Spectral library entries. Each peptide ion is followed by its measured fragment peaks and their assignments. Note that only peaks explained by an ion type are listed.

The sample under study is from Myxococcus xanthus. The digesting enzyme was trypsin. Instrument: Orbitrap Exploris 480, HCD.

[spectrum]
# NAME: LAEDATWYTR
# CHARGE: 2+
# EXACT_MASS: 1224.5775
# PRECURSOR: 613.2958
#m/z intensity annotation
270.1087 3 internal DAT-H2O
276.1669 12 y2
288.1176 7 internal DAT
298.1035 3 internal AED-H2O
314.1693 9 b3
316.1140 14 internal AED
387.1516 5 internal AEDA
401.2053 3 a4
422.2024 3 y3-NH3
429.1974 7 b4
439.2293 35 y3
472.2424 4 a5
500.2384 3 b5
512.2324 3 y8-H2O^2
625.3087 42 y4
726.3560 49 y5
779.3852 3 y6-H2O
797.3920 49 y6
894.4100 4 y7-H2O
912.4201 65 y7
1023.4496 16 y8-H2O
1041.4634 100 y8
1094.4988 5 y9-H2O
1112.5012 58 y9
Reliability: almost certain

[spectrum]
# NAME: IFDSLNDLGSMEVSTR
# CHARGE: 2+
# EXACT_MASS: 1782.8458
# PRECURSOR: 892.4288
#m/z intensity annotation
261.1598 19 b2
332.1236 6 internal FDS-H2O
350.1351 11 internal FDS
363.1992 29 y3
376.1874 17 b3
435.2257 5 a4
445.2073 19 b4-H2O
462.2690 15 y4
463.2155 18 b4
548.3082 9 a5
558.2911 5 b5-H2O
576.3018 6 b5
591.3110 11 y5
722.3505 12 y6
788.3536 9 b7-NH3
805.3735 12 b7
809.3826 19 y7
866.4040 100 y8
979.4894 42 y9
1094.5153 38 y10
1208.5579 78 y11
1321.6437 22 y12
1408.6797 19 y13
1506.6759 6 y14-NH3
1523.6993 36 y14
Reliability: almost certain

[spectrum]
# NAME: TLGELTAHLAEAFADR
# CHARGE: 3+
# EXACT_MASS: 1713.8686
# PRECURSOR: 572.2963
#m/z intensity annotation
515.2586 11 y9^2
550.7767 11 y10^2
579.2939 10 y5
601.3014 7 y11^2
657.8519 20 y12^2
708.3323 7 y6
750.8748 100 y14^2
779.3680 36 y7
807.4211 7 y15^2
892.4629 19 y8
1029.5144 25 y9
1100.5642 6 y10
1201.5957 6 y11
Reliability: almost certain

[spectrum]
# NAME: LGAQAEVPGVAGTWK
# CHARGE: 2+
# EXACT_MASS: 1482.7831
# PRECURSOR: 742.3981
#m/z intensity annotation
257.1247 7 internal GAQ
271.1425 2 internal AQA
300.1545 3 internal AEV
311.1352 2 internal QAE-H2O
325.1876 3 internal PGVA
328.1615 7 internal GAQA
329.1442 4 internal QAE
333.1939 2 y2
342.2131 3 a4
353.1833 5 b4-NH3
370.2084 10 b4
400.1825 2 internal AQAE
408.2238 3 y8^2
424.2234 3 b5-NH3
428.2148 2 internal QAEV
434.2381 2 y3
441.2454 6 b5
491.2665 5 y4
542.2939 2 a6
552.2808 3 b6-H2O
562.2990 8 y5
570.2885 8 b6
612.8228 5 y12-H2O^2
641.3575 3 a7
652.3320 2 b7-NH3
669.3530 9 b7
718.3867 3 y7
733.3864 3 precursor-H2O^2
797.4291 5 y8-H2O
815.4412 100 y8
914.5092 25 y9
1025.5487 3 y10-H2O
1043.5518 25 y10
1096.5702 2 y11-H2O
1114.5902 31 y11
1242.6538 2 y12
Reliability: almost certain

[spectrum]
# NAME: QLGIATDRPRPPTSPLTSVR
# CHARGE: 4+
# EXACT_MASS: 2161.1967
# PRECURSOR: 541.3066
#m/z intensity annotation
336.7061 4 y6^2
361.2190 3 y3
462.2664 8 y4
488.6194 12 y13^3
536.8039 86 precursor-H2O^4
537.0540 100 precursor-NH3^4
560.6469 6 y15^3
584.3240 43 y16^3
622.0133 5 y17^3
641.0250 77 y18^3
654.3745 4 y12^2
672.3998 7 y6
678.7228 8 y19^3
737.3925 7 b14-NH3^2
759.4328 5 y7
Reliability: almost certain